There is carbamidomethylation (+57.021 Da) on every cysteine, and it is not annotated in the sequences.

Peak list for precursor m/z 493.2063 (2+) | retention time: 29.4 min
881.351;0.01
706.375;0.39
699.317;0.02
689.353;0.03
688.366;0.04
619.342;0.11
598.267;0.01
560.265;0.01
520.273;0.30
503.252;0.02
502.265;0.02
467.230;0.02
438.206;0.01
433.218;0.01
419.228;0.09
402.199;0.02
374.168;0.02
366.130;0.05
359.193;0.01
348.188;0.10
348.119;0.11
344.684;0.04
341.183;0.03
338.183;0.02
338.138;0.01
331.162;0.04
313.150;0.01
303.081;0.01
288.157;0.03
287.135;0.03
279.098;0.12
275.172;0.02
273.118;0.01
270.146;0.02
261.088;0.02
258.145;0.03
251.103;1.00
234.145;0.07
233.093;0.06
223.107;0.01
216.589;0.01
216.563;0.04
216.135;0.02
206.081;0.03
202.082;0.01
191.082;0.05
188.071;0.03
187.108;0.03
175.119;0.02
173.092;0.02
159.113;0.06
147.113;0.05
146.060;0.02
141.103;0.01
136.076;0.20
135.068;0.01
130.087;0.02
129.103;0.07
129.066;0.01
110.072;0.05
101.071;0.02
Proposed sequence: NGDTMEYR
Match confidence: probable, 90%
Runners-up: none close
Chemical formula: C39H60N12O16S
Share of listed intensity explained: 8%
Bond coverage: 5 of 7
Neutral mass: 984.398 Da
Residues whose order the peaks leave open: N1-D3
Annotation: immonium Y = 136.076 | y1 = 175.119 | y2 = 338.183 | y3 = 467.230 | y4 = 598.267 | y5 = 699.317
Another precursor seems to contribute: DYSVTANSK (2+), giving y1 = 147.113 | y2 = 234.145 | b2 = 279.098 | y3 = 348.188 | b3 = 366.130 | y4 = 419.228 | y5 = 520.273 | y6 = 619.342 | y7 = 706.375

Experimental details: Organism(s): Homo sapiens. Conditions of this sample: material: brain tissue; clinical group: idiopathic Parkinson's disease. Proteolytic enzyme: trypsin. Instrument = Q Exactive HF; fragmentation = HCD.